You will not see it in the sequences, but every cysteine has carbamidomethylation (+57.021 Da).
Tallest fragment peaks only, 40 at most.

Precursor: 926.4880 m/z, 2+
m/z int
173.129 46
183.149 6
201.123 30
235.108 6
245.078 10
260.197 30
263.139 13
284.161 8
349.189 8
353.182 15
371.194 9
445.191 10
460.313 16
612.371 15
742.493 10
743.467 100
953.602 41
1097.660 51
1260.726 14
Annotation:
743.467,y7
1097.660,y11
173.129,a2
953.602,y9
201.123,b2
260.197,y2
460.313,y4
612.371,int. PSVSLK
1260.726,y12
245.078,int. ED
445.191,b4
371.194,int. PSVS
284.161,int. PSV
Proposed peptides: {"SLEDFYGSPIPSVSLKL": "99%"}
Modified residues: none; Monoisotopic mass: 1850.9666 Da; Precursor mass error: -2.8 ppm; Backbone bonds with an ion: 8 of 16; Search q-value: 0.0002; Measured neutral mass: 1850.961 Da

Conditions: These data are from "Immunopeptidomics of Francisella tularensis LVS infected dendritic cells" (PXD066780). These peptides were analyzed without prior protease digestion. These spectra were measured on Q Exactive.